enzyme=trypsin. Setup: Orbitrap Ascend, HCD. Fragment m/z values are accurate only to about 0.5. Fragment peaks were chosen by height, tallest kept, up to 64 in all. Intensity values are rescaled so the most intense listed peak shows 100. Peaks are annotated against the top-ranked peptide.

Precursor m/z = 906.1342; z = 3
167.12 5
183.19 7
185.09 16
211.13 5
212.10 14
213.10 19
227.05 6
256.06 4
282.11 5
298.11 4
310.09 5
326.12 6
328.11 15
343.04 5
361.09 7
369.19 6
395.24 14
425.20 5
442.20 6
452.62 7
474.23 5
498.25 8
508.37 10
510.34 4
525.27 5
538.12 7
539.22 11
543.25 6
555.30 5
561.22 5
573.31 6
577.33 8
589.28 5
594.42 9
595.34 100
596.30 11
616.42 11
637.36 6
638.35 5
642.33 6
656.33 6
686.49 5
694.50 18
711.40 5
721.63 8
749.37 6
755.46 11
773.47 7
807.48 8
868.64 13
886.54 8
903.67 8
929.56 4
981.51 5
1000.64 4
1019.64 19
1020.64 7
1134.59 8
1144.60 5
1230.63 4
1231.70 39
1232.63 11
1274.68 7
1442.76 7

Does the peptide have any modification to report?
Yes. Present: carbamidomethylation on C6, carbamidomethylation on C10 and a heavy SILAC label on R24.

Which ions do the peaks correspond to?
mz,ion
185.09,y1 +R(+10.01)
256.06,y2 +A
369.19,y3 +I
498.25,y4 +E
595.34,y5 +P
694.50,y6 +V
807.48,y7 +L
1019.64,y9 +DP
510.34,y9(2+)
1134.59,y10 +D
1231.70,y11 +P
616.42,y11(2+)
1442.76,y13 +PN
213.10,b2 +VL
326.12,b3 +L
773.47,b7
886.54,b8 +L
1274.68,b11 +LC(+57.02)D
167.12,y1-18
577.33,y5-18
395.24,b4-18
508.37,b5-18
755.46,b7-18
981.51,b9-18
596.30,y5 iso1
1020.64,y9 iso1
1232.63,y11 iso1

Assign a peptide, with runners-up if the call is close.
VLLSIC(+57.02)SLLC(+57.02)DPNPDDPLVPEIAR(+10.01)
Confidence in the match: confident, 99%

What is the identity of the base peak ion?
The signal at m/z 595.34 is annotated y5: the last 5 residues (PEIAR), charge 1+.

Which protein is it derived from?
Ubiquitin-conjugating enzyme E2 D2 (UBE2D2, P62837), residues 102 to 125; the same sequence is also encoded elsewhere (other genes: 1).